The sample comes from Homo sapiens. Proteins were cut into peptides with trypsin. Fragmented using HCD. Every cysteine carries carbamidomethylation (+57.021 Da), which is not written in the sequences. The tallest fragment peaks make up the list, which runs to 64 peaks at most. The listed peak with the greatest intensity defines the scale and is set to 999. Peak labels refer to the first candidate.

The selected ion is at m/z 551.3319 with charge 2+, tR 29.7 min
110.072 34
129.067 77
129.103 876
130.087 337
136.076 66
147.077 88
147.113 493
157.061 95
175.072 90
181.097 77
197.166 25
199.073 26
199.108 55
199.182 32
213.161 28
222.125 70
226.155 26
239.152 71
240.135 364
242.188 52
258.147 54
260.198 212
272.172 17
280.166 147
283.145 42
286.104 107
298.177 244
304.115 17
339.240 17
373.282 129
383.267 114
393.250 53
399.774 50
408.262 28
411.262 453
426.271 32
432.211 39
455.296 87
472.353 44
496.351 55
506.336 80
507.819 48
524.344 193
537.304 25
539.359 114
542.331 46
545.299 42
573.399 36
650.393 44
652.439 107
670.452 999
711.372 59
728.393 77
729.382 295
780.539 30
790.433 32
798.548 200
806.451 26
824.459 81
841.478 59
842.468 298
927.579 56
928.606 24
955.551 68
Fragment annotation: y1-H2O at 129.103, y1-NH3 at 130.087, a2 at 147.077, y1 at 147.113, b2-H2O at 157.061, b2 at 175.072, internal-PT-H2O at 181.097, internal-PT at 199.108, internal-VL at 213.161, internal-KP at 226.155, y2-H2O at 242.188, internal-Q[+0.9840]K at 258.147, y2 at 260.198, internal-PTV-H2O at 280.166, b3-H2O at 286.104, internal-PTV at 298.177, b3 at 304.115, y3 at 373.282, y7++ at 399.774, internal-PTVL at 411.262, internal-KPTV at 426.271, b4 at 432.211, y8-H2O++ at 455.296, y4 at 472.353, y9++ at 507.819, internal-PTVLI at 524.344, prec-H2O++ at 542.331, y5 at 573.399, y6-H2O at 652.439, y6 at 670.452, b7-H2O at 711.372, b7 at 729.382, y7-H2O at 780.539, y7 at 798.548, b8-H2O at 824.459, b8 at 842.468, b9 at 955.551
Candidates:
* SSQ[+0.9840]KPTVLIK | near certain, 99%
Mods: deamidation on Q3
Theoretical neutral mass: 1100.6441 Da
Mass error: +4.6 ppm
Bonds covered: 9 of 9
Protein match: Cytoplasmic dynein 2 intermediate chain 2 (DYNC2I2, Q96EX3)
Location: 468-477
Protein's organism: Homo sapiens
Neutral mass: 1100.649 Da